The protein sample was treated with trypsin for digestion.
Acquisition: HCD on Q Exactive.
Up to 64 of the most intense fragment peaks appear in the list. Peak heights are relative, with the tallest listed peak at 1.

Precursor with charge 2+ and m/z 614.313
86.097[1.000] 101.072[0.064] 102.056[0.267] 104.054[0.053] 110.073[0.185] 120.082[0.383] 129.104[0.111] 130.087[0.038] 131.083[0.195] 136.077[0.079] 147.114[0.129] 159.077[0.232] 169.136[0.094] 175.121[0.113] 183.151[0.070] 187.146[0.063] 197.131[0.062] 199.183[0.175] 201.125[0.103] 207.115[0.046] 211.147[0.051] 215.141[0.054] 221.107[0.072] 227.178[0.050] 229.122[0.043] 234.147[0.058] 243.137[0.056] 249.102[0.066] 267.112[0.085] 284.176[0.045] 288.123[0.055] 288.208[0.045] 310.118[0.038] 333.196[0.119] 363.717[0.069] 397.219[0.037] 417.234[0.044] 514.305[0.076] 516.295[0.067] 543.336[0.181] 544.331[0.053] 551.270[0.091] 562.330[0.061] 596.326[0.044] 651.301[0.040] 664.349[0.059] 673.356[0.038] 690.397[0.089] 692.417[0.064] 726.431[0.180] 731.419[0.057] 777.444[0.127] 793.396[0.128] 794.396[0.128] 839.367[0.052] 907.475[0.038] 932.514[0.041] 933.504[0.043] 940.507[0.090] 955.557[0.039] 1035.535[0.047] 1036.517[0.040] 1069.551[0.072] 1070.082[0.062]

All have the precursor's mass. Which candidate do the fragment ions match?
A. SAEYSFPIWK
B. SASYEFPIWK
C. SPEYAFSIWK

SAEYSFPIWK, candidate A.

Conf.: 0.99
Peak labels: 86.097 -> imm. L/I, 102.056 -> imm. E, 120.082 -> imm. F, 129.104 -> y1-H2O, 130.087 -> y1-NH3, 131.083 -> a2, 136.077 -> imm. Y, 147.114 -> y1, 159.077 -> b2, 183.151 -> int. PI-CO, 211.147 -> int. PI, 288.123 -> b3, 333.196 -> y2, 543.336 -> y4, 690.397 -> y5, 777.444 -> y6, 940.507 -> y7, 1069.551 -> y8